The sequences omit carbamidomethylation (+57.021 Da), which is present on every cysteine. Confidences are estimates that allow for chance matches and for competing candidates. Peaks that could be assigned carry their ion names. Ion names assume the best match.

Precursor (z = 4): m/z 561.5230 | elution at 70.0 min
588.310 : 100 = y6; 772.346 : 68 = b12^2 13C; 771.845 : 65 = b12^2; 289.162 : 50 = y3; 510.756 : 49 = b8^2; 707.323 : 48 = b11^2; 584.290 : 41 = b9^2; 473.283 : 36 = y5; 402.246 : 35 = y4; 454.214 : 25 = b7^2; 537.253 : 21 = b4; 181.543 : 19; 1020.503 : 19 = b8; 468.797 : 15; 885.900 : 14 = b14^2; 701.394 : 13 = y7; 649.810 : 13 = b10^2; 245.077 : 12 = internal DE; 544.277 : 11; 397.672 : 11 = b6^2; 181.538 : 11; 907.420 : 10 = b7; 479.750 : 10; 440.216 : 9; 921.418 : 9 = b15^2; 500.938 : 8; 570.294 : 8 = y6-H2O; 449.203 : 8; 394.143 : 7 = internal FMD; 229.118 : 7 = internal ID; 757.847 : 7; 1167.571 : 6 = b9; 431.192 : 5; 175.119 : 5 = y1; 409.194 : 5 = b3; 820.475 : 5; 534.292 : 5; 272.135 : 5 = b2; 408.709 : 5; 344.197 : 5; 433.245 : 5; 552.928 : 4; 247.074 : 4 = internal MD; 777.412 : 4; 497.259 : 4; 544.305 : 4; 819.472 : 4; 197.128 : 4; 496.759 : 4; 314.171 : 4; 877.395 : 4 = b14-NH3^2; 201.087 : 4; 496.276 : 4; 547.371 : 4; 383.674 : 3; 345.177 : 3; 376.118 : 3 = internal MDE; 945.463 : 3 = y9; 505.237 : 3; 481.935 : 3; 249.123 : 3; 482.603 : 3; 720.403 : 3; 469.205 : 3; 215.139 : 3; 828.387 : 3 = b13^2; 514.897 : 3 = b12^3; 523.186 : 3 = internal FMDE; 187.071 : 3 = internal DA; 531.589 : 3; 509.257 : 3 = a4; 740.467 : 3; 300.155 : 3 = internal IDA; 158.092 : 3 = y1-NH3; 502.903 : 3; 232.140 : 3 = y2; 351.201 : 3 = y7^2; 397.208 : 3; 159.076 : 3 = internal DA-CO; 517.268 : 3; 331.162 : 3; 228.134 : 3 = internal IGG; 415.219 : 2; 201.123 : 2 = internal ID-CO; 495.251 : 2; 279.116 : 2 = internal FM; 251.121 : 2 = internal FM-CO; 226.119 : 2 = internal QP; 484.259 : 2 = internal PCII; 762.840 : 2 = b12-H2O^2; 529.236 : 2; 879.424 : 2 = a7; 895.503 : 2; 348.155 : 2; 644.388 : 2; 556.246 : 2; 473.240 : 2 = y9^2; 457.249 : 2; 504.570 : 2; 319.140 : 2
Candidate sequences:
1) RDHQPCIIFMDEIDAIGGR: 0.99
Formula: C95H151N29O30S2; Precursor mass error: +0.3 ppm; Matched intensity: 76%; Protein: 26S proteasome regulatory subunit 10B (PSMC6, P62333); Location: 223-241; Neutral mass: 2242.063 Da; Order not fixed by the main ion series: R1-D2, P5-C6

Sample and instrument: Taxonomy: Homo sapiens. Conditions of this sample: treatment: in situ SDA crosslinking with UV; fraction: SEC fraction 10. Protein digestion was performed with trypsin. Measured on Orbitrap Eclipse.